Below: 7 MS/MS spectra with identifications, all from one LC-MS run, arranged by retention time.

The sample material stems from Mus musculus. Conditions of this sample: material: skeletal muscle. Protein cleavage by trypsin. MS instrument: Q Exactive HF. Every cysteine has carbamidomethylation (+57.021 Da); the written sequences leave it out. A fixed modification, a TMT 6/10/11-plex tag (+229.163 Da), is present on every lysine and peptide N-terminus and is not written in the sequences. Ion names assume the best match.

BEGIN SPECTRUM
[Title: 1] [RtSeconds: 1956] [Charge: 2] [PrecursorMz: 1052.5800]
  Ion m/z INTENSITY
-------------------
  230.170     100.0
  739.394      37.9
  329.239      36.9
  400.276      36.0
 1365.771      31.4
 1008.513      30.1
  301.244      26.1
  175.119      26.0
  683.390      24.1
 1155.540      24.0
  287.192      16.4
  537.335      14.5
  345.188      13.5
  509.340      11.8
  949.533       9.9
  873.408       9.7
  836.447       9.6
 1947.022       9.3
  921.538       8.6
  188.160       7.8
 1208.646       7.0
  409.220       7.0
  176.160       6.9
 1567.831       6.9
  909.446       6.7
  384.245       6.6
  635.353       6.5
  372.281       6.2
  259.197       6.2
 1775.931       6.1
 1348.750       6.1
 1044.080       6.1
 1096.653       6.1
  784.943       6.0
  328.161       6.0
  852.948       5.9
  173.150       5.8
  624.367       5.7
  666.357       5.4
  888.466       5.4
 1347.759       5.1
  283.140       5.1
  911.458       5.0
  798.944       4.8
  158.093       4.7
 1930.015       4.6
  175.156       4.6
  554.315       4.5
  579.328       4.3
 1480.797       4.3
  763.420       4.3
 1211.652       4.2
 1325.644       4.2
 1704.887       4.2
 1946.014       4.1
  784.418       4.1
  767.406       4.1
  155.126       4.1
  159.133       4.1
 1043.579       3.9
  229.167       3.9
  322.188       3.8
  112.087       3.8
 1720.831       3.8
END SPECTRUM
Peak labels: 175.119 y1 | 322.188 y2 | 409.220 y3 | 579.328 y5 | 666.357 y6 | 767.406 y7 | 911.458 y9 | 1008.513 y10 | 1365.771 y11 | 683.390 y11^2+ | 1480.797 y12 | 1567.831 y13 | 784.418 y13^2+ | 1704.887 y14 | 852.948 y14^2+ | 1775.931 y15 | 888.466 y15^2+ | 329.239 b1 | 400.276 b2 | 537.335 b3 | 624.367 b4 | 739.394 b5 | 1096.653 b6 | 763.420 b11^2+ | 798.944 b12^2+ | 158.093 y1-NH3 | 1347.759 y11-H2O | 1348.750 y11-NH3 | 301.244 a1 | 372.281 a2 | 509.340 a3 | 1043.579 parent-H2O^2+ | 112.087 immonium R-NH3 | 230.170 intact tag | 1044.080 parent-H2O^2+ isotope
Suggested sequence: VAHSDKPGSTSAVSFR
Probability: 0.90
Could also be: nothing close
Elemental formula: C86[13C]8H152N24[15N]2O28
Matched intensity: 70%
Cleavages seen: 14 of 15
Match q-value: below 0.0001

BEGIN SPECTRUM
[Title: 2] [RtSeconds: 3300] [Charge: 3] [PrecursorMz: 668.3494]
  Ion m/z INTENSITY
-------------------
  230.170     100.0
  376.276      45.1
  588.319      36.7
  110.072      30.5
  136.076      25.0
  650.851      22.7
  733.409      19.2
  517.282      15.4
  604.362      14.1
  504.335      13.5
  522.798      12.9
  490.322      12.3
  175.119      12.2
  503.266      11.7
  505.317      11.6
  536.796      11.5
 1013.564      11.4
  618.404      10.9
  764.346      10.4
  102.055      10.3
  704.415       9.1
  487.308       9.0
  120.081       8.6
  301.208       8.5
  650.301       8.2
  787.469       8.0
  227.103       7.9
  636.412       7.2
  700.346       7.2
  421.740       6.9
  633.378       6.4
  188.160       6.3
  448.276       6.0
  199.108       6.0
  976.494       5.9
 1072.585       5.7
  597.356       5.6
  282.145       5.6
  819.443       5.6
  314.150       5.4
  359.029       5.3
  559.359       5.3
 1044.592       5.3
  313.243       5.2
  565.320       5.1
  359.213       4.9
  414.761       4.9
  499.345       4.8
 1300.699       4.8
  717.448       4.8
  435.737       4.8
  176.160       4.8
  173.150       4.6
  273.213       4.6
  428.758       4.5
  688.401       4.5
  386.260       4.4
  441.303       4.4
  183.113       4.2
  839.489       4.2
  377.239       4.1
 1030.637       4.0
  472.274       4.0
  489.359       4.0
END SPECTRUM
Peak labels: 376.276 y1 | 490.322 y2 | 604.362 y3 | 717.448 y4 | 517.282 b3 | 588.319 b4 | 976.494 b8 | 102.055 immonium E | 120.081 immonium F | 136.076 immonium Y | 230.170 intact tag
Suggested sequence: GTEAPFSGM[+15.9949]YLNNK
Probability: 0.99
Could also be: nothing close
Elemental formula: C83[13C]8H141N19[15N]2O27S
Matched intensity: 40%
Cleavages seen: 7 of 13
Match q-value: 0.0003

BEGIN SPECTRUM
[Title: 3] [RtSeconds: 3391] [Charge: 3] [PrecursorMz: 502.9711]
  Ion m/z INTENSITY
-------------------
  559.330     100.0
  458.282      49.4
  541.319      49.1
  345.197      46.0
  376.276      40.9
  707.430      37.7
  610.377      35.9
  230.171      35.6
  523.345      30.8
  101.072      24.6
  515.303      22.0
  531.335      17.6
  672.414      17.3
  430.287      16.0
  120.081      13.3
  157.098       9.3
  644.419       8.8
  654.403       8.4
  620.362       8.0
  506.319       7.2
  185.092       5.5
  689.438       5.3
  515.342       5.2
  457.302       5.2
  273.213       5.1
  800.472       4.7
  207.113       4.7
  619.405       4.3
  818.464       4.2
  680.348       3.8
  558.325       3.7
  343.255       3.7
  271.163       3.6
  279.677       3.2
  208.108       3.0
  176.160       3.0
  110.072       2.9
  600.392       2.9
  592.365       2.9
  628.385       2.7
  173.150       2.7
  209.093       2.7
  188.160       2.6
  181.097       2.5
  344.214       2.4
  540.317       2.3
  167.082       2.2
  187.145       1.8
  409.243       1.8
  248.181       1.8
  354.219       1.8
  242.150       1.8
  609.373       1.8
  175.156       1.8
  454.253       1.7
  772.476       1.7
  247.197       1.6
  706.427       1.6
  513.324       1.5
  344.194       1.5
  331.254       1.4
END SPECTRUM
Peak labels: 376.276 y1 | 523.345 y2 | 610.377 y3 | 707.430 y4 | 354.219 y4^2+ | 345.197 b1 | 458.282 b2 | 559.330 b3 | 672.414 b4 | 800.472 b5 | 506.319 y2-NH3 | 592.365 y3-H2O | 818.464 y5-NH3 | 409.243 y5-H2O^2+ | 541.319 b3-H2O | 654.403 b4-H2O | 430.287 a2 | 531.335 a3 | 644.419 a4 | 772.476 a5 | 157.098 internal PS-CO | 167.082 internal PS-H2O | 185.092 internal PS | 242.150 internal IQ | 101.072 immonium Q | 120.081 immonium F | 230.171 intact tag
Suggested sequence: DLTIQPSFK
Probability: 0.99
Could also be: nothing close
Elemental formula: C64[13C]8H117N13[15N]2O19
Matched intensity: 82%
Cleavages seen: 8 of 8
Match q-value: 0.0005

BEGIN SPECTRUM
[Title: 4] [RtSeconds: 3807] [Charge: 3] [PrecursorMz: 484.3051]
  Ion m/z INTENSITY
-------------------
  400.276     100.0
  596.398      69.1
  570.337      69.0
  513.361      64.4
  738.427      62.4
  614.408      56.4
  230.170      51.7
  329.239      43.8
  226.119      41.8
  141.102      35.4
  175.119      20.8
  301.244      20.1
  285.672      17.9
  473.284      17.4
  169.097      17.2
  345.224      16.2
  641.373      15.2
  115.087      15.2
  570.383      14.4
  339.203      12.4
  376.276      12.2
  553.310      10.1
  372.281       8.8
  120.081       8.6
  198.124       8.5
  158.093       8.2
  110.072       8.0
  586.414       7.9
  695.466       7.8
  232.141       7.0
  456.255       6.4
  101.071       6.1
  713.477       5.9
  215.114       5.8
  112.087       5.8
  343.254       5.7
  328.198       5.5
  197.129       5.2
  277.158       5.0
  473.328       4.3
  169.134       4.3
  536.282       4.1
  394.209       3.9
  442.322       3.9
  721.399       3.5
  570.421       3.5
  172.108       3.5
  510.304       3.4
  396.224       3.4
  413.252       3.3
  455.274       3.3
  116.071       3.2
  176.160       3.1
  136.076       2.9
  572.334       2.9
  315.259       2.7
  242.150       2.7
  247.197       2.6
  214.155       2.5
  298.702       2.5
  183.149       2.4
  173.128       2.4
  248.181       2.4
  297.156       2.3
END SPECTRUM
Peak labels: 175.119 y1 | 232.141 y2 | 345.224 y3 | 473.284 y4 | 570.337 y5 | 285.672 y5^2+ | 641.373 y6 | 738.427 y7 | 329.239 b1 | 400.276 b2 | 513.361 b3 | 614.408 b4 | 713.477 b5 | 158.093 y1-NH3 | 215.114 y2-NH3 | 328.198 y3-NH3 | 455.274 y4-H2O | 456.255 y4-NH3 | 553.310 y5-NH3 | 277.158 y5-NH3^2+ | 721.399 y7-NH3 | 596.398 b4-H2O | 695.466 b5-H2O | 301.244 a1 | 372.281 a2 | 586.414 a4 | 141.102 internal PA-CO | 169.097 internal PA | 169.134 internal VP-CO | 197.129 internal VP | 198.124 internal PQ-CO | 214.155 internal QL-CO | 226.119 internal PQ | 242.150 internal QL | 297.156 internal APQ | 339.203 internal PQL | 394.209 internal PAPQ | 396.224 internal PQLG | 101.071 immonium Q | 112.087 immonium R-NH3 | 230.170 intact tag
Suggested sequence: VAITVPAPQLGR
Probability: 0.99
Could also be: nothing close
Elemental formula: C63[13C]4H116N17[15N]O17
Matched intensity: 88%
Cleavages seen: 11 of 11
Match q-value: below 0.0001

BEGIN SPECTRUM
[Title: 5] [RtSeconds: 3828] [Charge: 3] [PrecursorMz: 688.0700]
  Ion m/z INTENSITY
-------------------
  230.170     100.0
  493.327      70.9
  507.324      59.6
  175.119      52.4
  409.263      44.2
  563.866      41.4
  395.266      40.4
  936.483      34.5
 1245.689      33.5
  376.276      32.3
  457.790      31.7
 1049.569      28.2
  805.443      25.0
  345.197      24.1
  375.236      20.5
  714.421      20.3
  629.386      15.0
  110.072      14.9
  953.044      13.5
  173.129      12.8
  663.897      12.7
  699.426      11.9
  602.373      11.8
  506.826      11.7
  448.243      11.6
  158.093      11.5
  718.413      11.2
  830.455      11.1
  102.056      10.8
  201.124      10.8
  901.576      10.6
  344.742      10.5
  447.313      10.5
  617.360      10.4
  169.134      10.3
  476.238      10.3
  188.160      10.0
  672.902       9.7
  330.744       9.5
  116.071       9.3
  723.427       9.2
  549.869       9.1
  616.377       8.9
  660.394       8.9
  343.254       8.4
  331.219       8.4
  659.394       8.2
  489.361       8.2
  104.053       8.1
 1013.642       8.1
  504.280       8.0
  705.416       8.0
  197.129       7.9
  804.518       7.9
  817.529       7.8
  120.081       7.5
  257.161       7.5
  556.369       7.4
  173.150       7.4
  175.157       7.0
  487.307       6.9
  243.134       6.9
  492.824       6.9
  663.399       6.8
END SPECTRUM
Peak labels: 175.119 y1 | 375.236 y3 | 504.280 y4 | 617.360 y5 | 718.413 y6 | 805.443 y7 | 936.483 y8 | 1049.569 y9 | 1245.689 y11 | 331.219 b1 | 344.742 b2^2+ | 409.263 b3^2+ | 457.790 b4^2+ | 1013.642 b5 | 507.324 b5^2+ | 563.866 b6^2+ | 629.386 b7^2+ | 672.902 b8^2+ | 723.427 b9^2+ | 158.093 y1-NH3 | 257.161 y2-NH3 | 663.897 b8-H2O^2+ | 714.421 b9-H2O^2+ | 169.134 internal PV-CO | 173.129 internal TV-CO | 197.129 internal PV | 201.124 internal TV | 243.134 internal LE | 487.307 internal KE | 102.056 immonium E | 104.053 immonium M | 230.170 intact tag
Suggested sequence: TKEPVIMSTLETVR
Probability: 0.90
Could also be: nothing close
Elemental formula: C85[13C]8H162N20[15N]2O27S
Matched intensity: 61%
Cleavages seen: 12 of 13
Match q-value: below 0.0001

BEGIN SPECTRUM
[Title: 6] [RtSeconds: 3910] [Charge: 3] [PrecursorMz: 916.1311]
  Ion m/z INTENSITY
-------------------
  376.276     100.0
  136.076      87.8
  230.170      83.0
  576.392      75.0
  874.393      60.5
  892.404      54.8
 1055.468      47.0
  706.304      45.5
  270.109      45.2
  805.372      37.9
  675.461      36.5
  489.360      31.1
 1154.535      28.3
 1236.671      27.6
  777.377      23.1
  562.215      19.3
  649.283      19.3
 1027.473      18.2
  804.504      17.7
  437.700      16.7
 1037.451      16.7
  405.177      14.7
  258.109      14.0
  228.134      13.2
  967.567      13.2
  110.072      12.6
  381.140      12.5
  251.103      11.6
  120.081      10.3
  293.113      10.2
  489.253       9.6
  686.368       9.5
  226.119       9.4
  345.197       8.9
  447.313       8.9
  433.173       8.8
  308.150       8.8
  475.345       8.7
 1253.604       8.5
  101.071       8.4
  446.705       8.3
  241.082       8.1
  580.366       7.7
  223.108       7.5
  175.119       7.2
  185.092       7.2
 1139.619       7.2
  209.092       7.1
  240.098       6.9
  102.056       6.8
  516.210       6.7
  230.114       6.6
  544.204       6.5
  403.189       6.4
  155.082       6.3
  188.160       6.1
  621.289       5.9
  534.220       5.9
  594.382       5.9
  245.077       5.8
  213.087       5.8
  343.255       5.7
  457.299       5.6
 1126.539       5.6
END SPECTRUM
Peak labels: 376.276 y1 | 489.360 y2 | 576.392 y3 | 675.461 y4 | 804.504 y5 | 967.567 y6 | 1139.619 y8 | 1236.671 y9 | 345.197 b1 | 489.253 b3 | 649.283 b4 | 706.304 b5 | 805.372 b6 | 892.404 b7 | 1055.468 b8 | 1154.535 b9 | 1253.604 b10 | 874.393 b7-H2O | 1037.451 b8-H2O | 621.289 a4 | 777.377 a6 | 1027.473 a8 | 1126.539 a9 | 155.082 internal PG | 223.108 internal SY-CO | 228.134 internal VQ | 230.114 internal QE-CO | 240.098 internal QE-H2O | 251.103 internal SY | 258.109 internal QE | 270.109 internal PGD | 293.113 internal YE | 433.173 internal PGDY | 562.215 internal PGDYE | 101.071 immonium Q | 102.056 immonium E | 136.076 immonium Y | 230.170 intact tag
Suggested sequence: DGSCGVSYVVQEPGDYEVSIK
Probability: 0.99
Could also be: nothing close
Elemental formula: C114[13C]8H190N26[15N]2O41S
Matched intensity: 83%
Cleavages seen: 17 of 20
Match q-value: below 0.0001

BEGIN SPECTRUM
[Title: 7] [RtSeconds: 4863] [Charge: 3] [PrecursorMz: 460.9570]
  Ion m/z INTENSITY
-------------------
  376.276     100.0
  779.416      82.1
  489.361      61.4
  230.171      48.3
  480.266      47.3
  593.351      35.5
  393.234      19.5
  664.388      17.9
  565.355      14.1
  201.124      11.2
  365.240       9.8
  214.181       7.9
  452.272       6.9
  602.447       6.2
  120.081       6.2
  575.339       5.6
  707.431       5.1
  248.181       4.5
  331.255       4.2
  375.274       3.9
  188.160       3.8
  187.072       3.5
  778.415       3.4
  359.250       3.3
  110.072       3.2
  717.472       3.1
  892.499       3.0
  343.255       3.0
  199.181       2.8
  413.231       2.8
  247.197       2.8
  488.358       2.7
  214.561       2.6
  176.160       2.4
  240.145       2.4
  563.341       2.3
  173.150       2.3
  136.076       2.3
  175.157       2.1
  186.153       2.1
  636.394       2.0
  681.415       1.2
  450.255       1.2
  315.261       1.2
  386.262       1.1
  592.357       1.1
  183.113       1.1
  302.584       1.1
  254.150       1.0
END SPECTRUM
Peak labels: 376.276 y1 | 489.361 y2 | 602.447 y3 | 717.472 y4 | 393.234 b1 | 480.266 b2 | 593.351 b3 | 664.388 b4 | 779.416 b5 | 892.499 b6 | 359.250 y1-NH3 | 575.339 b3-H2O | 365.240 a1 | 452.272 a2 | 565.355 a3 | 636.394 a4 | 183.113 internal SL-H2O | 187.072 internal AD | 201.124 internal SL | 136.076 immonium Y | 230.171 intact tag
Suggested sequence: YSLADLLK
Probability: 0.99
Could also be: nothing close
Elemental formula: C59[13C]8H111N11[15N]2O17
Matched intensity: 86%
Cleavages seen: 7 of 7
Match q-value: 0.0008